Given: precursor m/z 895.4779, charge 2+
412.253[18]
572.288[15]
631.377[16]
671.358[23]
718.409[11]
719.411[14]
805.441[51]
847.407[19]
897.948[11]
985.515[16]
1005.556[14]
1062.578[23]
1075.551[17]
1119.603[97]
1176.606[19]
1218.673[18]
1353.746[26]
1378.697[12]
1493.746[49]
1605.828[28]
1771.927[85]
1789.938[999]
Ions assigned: 631.38: y5, 718.41: y6, 805.44: y7, 1005.56: y8, 1062.58: y9, 1119.60: y10, 1218.67: y11, 1378.70: y12, 1605.83: y14, 412.25: b4, 572.29: b5, 671.36: b6, 985.52: b9, 1789.94: p
Peptide matches:
1) LALNC(cam)VGGK(lac)SSTELLR - 90%
Intensity explained: 85%; Bond coverage: 9 of 15; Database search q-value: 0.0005; Source protein: Enoyl-[acyl-carrier-protein] reductase, mitochondrial (Mecr, Q9DCS3); Organism: Mus musculus; Observed mass: 1788.941 Da; Stretches of unproven order: L1-A2, L3-N4, T12-R16

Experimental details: The material is from Mus musculus. Experimental condition: material: kidney. Protease used: trypsin. Instrument of acquisition: timsTOF Pro. Note that fragments of known charge are reported as if singly charged.